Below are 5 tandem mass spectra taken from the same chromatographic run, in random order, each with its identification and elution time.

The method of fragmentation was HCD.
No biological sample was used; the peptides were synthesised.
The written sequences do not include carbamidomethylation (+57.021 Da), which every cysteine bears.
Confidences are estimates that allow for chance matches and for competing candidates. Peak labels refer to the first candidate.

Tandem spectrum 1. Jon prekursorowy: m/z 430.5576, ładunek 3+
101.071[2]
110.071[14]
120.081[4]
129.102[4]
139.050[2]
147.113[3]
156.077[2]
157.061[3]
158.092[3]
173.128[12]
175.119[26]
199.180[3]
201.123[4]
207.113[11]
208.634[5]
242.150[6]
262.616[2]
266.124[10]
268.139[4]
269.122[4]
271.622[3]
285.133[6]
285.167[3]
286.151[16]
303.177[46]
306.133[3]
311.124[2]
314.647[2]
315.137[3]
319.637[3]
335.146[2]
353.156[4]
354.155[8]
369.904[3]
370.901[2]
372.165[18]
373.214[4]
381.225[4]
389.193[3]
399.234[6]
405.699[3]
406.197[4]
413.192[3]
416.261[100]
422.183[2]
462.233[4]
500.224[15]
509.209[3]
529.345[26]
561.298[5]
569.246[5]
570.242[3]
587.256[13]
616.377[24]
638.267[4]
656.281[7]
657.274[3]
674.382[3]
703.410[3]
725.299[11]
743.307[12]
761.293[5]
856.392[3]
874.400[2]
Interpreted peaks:
101.071 → immonium Q
110.071 → immonium H
120.081 → immonium F
158.092 → y1-NH3
173.128 → int. SL-CO
175.119 → y1
201.123 → int. SL
207.113 → a2
208.634 → y3++
242.150 → int. LQ
266.124 → int. HQ
285.133 → int. FH
285.167 → y2-H2O
286.151 → y2-NH3
303.177 → y2
335.146 → int. HQS-H2O
353.156 → int. HQS
354.155 → b3-H2O
372.165 → b3
399.234 → y3-NH3
413.192 → int. FHQ
416.261 → y3
500.224 → b4
529.345 → y4
569.246 → b5-H2O
587.256 → b5
616.377 → y5
656.281 → b6-H2O
703.410 → y6
743.307 → b7-H2O
856.392 → b8-H2O
874.400 → b8
Leading candidate: SFHQSSSLLQR [99%]
Eluted at 24.5 min

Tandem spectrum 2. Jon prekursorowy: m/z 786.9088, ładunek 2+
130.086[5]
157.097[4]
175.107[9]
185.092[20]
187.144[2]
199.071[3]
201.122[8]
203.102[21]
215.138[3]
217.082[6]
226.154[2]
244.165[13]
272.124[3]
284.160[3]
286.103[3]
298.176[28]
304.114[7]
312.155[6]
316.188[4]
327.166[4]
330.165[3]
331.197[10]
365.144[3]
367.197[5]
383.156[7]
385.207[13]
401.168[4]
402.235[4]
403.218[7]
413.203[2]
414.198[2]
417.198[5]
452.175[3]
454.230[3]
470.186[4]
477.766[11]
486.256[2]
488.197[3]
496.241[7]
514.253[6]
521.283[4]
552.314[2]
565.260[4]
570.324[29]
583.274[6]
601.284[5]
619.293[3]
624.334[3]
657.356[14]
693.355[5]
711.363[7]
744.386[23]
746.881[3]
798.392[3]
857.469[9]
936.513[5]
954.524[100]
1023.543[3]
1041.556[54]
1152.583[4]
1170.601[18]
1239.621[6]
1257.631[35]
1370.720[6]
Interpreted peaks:
130.086 → y1-NH3
175.107 → a2
185.092 → b2-H2O
187.144 → int. TL-CO
199.071 → int. SE-H2O
201.122 → int. LS
203.102 → b2
215.138 → int. TL
217.082 → int. SE
226.154 → y2-H2O
244.165 → y2
272.124 → int. SSP
286.103 → int. SES-H2O
298.176 → b3-H2O
304.114 → int. SES
312.155 → int. LSE-H2O
316.188 → b3
327.166 → int. SPAA
330.165 → int. LSE
331.197 → y3
385.207 → b4-H2O
401.168 → int. SESP
402.235 → y4
403.218 → b4
417.198 → int. LSES
477.766 → y10++
514.253 → b5-H2O
521.283 → y11++
552.314 → y6-H2O
570.324 → y6
601.284 → b6-H2O
619.293 → b6
657.356 → y7
744.386 → y8
857.469 → y9
936.513 → y10-H2O
954.524 → y10
1023.543 → y11-H2O
1041.556 → y11
1152.583 → y12-H2O
1170.601 → y12
1239.621 → y13-H2O
1257.631 → y13
1370.720 → y14
Leading candidate: TTLSESPLSSPAASPK [99%]
Eluted at 30.7 min

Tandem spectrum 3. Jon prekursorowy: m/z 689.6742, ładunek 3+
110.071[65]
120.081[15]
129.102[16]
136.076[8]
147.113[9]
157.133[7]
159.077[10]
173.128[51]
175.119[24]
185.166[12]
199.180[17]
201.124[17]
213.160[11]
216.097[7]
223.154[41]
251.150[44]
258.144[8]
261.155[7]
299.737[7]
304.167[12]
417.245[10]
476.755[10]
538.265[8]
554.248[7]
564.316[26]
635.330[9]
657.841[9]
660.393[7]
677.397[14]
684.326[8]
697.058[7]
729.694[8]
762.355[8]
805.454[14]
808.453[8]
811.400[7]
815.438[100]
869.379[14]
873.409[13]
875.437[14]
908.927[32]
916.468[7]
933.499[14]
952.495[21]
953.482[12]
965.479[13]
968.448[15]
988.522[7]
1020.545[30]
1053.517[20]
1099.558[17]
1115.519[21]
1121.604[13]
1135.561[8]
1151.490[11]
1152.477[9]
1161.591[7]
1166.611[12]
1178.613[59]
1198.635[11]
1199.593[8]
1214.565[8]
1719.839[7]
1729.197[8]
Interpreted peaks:
110.071 → immonium H
120.081 → immonium F
159.077 → int. SA
175.119 → y1
223.154 → a2
251.150 → b2
258.144 → int. SAV
476.755 → y9++
635.330 → y12++
815.438 → y8
869.379 → b8
873.409 → y16++
908.927 → y17++
952.495 → y9
965.479 → y18++
968.448 → b9
1099.558 → y10
1115.519 → b10
1198.635 → y11
Leading candidate: HLAEEMSAVFHPANSTGIR [99%]
Eluted at 37.1 min

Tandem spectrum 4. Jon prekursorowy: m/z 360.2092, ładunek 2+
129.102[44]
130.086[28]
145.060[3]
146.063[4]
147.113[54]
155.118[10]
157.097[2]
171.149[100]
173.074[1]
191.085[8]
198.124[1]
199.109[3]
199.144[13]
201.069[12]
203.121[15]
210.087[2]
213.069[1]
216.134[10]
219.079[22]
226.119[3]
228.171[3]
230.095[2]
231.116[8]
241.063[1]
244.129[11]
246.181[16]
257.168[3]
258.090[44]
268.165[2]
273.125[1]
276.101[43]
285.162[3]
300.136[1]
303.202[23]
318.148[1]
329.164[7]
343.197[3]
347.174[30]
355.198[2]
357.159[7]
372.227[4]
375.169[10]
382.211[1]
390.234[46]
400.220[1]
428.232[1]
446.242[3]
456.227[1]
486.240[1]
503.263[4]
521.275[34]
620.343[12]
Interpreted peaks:
129.102 → y1-H2O
130.086 → y1-NH3
145.060 → int. SG
147.113 → y1
157.097 → int. GV
171.149 → a2
191.085 → int. MS-CO
199.144 → b2
201.069 → int. MS-H2O
203.121 → int. VM-CO
219.079 → int. MS
226.119 → int. SGV-H2O
228.171 → y2-H2O
231.116 → int. VM
244.129 → int. SGV
246.181 → y2
258.090 → int. MSG-H2O
276.101 → int. MSG
300.136 → int. VMS-H2O
303.202 → y3
318.148 → int. VMS
372.227 → y4-H2O
375.169 → int. VMSG
390.234 → y4
456.227 → b5-H2O
503.263 → y5-H2O
521.275 → y5
620.343 → y6
Leading candidate: VVMSGVK [99%]
Eluted at 19.7 min

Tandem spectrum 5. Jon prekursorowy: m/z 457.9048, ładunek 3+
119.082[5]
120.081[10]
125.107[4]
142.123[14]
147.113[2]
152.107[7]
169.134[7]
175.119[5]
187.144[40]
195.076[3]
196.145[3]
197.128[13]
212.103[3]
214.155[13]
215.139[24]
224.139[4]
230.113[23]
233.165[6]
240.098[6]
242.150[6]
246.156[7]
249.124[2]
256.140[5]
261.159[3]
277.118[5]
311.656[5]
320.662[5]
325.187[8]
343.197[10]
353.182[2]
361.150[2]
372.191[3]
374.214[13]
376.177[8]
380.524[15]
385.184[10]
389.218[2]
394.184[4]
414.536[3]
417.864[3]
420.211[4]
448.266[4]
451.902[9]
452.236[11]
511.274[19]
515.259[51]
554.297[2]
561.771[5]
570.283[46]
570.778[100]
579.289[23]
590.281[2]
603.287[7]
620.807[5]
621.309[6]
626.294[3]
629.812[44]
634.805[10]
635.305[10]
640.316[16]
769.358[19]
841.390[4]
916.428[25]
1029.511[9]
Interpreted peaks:
120.081 → immonium F
175.119 → y1
187.144 → a2
197.128 → b2-H2O
212.103 → int. TQ-H2O
214.155 → int. QL-CO
215.139 → b2
230.113 → int. TQ
233.165 → int. LF-CO
242.150 → int. QL
246.156 → y2
249.124 → int. FE-CO
256.140 → y4++
261.159 → int. LF
277.118 → int. FE
311.656 → y5-H2O++
320.662 → y5++
325.187 → b3-H2O
343.197 → b3
374.214 → y3
376.177 → y6-H2O++
385.184 → y6++
389.218 → int. QLF
420.211 → y10+++
451.902 → parent-H2O+++
452.236 → parent-H2O+++ iso1
511.274 → y4
515.259 → y8++
570.283 → y9-H2O++
570.778 → y9-NH3++
579.289 → y9++
620.807 → y10-H2O++
621.309 → y10-H2O++ iso1
629.812 → y10++
640.316 → y5
769.358 → y6
916.428 → y7
1029.511 → y8
Leading candidate: LTQLFEEHQAR [99%]
Eluted at 28.3 min